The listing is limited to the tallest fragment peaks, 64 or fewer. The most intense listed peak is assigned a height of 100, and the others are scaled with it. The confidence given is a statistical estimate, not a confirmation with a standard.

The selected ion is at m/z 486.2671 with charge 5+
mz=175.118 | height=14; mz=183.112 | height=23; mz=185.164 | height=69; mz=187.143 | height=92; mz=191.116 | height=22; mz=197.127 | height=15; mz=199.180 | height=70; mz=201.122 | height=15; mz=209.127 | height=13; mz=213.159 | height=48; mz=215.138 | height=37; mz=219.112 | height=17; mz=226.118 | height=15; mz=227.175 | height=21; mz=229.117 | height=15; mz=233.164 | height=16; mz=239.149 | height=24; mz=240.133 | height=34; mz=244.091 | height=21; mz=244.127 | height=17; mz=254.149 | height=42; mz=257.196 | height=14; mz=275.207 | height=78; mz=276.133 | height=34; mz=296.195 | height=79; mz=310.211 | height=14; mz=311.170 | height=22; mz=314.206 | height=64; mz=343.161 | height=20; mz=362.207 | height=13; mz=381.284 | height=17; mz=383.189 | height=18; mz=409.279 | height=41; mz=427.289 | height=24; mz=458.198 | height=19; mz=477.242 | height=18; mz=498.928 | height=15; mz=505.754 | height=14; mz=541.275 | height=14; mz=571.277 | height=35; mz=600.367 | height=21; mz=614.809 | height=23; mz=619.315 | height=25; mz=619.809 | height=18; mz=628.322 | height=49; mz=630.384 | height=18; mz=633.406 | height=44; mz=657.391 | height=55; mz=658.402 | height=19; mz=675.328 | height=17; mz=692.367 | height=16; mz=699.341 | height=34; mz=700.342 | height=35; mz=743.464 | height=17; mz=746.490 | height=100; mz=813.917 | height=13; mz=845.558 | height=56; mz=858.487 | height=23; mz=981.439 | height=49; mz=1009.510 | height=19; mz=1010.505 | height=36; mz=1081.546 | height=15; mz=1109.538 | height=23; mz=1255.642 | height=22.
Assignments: b3-H2O 296.195 | y2 275.207 | a2 185.164 | b3 314.206 | y6 657.391 | y11²⁺ 628.322 | b2 213.159 | b4-H2O 409.279 | y11-H2O²⁺ 619.315 | b4 427.289 | y11 1255.642 | y5 600.367 | QVD internal 343.161 | y11-NH3²⁺ 619.809 | GPID internal 383.189 | y12²⁺ 692.367 | y2-H2O 257.196 | y14²⁺ 813.917 | TLF internal 362.207
Best hit: VLTLFQVDQKPSNYHGPIDKK
Probability correct: 90%
Other possibilities: nothing close
Formula: C111H175N29O32 | Precursor error: +1.4 ppm | Bond coverage: 9 of 20 | Neutral mass: 2426.299 Da | Order not shown by the fragments: V1-L2, F5-V7, D8-Q9, P11-H15, P17-D19

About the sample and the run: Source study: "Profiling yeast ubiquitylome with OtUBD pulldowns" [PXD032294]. Material from Saccharomyces cerevisiae was analysed. The sample was digested using trypsin. Instrument for these spectra: Q Exactive.